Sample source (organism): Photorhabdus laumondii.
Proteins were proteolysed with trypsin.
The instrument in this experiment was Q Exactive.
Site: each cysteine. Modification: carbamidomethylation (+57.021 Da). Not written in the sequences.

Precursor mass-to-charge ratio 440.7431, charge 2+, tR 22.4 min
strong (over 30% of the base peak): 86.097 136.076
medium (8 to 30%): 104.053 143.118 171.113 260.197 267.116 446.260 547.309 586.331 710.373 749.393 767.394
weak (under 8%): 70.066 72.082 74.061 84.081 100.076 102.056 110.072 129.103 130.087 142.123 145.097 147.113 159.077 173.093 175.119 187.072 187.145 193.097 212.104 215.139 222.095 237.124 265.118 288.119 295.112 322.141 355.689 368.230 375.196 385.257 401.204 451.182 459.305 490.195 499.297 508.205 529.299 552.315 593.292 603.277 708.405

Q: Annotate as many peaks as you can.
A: {"y1": 147.11, "y2": 260.20, "y4": 446.26, "y5": 547.31, "y6": 710.37, "y6++": 355.69, "y7": 767.39, "b2": 171.11, "y1-H2O": 129.10, "y1-NH3": 130.09, "y5-H2O": 529.30, "y7-H2O++": 375.20, "b6-H2O": 603.28, "a2": 143.12, "int(TG)": 159.08, "int(GE)": 187.07, "int(YT-CO)": 237.12, "int(YT)": 265.12, "int(TGE)": 288.12, "int(GYT)": 322.14, "int(TGEI)": 401.20, "int(YTGE)": 451.18, "immonium T": 74.06, "immonium K-NH3": 84.08, "immonium L/I": 86.10, "immonium E": 102.06, "immonium Y": 136.08}

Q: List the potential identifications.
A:
1. LGYTGEIK: very high, 99%
Likely co-fragmented peptide: MYSNPLR/2 at m/z 440.72, with y1 175.12, b2 295.11, y3 385.26, y4 499.30, y5 586.33, y6 749.39